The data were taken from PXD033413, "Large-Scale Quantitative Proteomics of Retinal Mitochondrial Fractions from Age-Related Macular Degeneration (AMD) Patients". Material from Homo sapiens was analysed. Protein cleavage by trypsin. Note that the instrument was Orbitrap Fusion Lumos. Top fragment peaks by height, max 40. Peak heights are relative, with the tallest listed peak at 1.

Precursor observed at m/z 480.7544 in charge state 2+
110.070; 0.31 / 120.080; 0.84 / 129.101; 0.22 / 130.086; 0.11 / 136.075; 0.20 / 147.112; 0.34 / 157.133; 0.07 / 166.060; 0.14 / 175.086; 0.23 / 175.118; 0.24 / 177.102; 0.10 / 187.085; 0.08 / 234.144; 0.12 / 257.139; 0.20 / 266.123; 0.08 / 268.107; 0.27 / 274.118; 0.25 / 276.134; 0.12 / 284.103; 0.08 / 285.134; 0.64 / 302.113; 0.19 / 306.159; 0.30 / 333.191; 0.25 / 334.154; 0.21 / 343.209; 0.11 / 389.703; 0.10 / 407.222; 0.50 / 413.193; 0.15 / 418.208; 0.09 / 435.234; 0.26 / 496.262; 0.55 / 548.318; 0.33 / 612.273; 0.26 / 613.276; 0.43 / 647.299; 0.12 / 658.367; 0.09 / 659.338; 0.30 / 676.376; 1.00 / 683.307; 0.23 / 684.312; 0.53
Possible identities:
#1 FHQLPYR - almost certain, 99%
Chemical formula: C46H65N13O10
Monoisotopic mass: 959.4977 Da
Error: -3.6 ppm
Matched intensity: 45%
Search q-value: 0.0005
From protein: LETM1 domain-containing protein 1 (LETMD1, Q6P1Q0)
Residues: 117-123
Taxon: Homo sapiens
Stretches of unproven order: P5-Y6
Assigned peaks: 110.070 immonium H | 120.080 immonium F | 136.075 immonium Y | 175.118 y1 | 257.139 a2 | 266.123 HQ internal | 285.134 b2 | 407.222 y6(2+) | 413.193 b3 | 418.208 y3-NH3 | 435.234 y3 | 548.318 y4 | 676.376 y5